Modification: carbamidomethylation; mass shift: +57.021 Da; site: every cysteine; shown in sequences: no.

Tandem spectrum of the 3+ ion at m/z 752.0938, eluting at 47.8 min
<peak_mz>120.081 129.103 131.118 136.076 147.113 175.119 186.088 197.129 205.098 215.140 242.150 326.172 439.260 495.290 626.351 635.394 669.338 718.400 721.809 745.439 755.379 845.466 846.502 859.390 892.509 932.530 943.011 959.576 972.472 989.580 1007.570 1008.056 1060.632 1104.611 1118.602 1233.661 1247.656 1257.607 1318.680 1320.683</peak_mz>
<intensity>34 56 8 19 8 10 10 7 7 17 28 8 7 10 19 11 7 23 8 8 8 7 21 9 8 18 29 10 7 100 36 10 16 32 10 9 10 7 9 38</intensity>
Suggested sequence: KLQKPVEIAEDATLEETLVK
Est. probability: 80%
Not ruled out: LQKPVEIAEDATLEETLVKK (10%)
The evidence is split between these peptides.
Neutral mass: 2253.260 Da
Annotated peaks, taking the likeliest candidate:
147.113,y1
718.400,y6
932.530,y8
1118.602,y10
1247.656,y11
1318.680,y12
943.011,y17(2+)
626.351,b11(2+)
129.103,y1-18

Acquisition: Material from Homo sapiens was analysed. Digest: trypsin. Peptide fragmentation: HCD.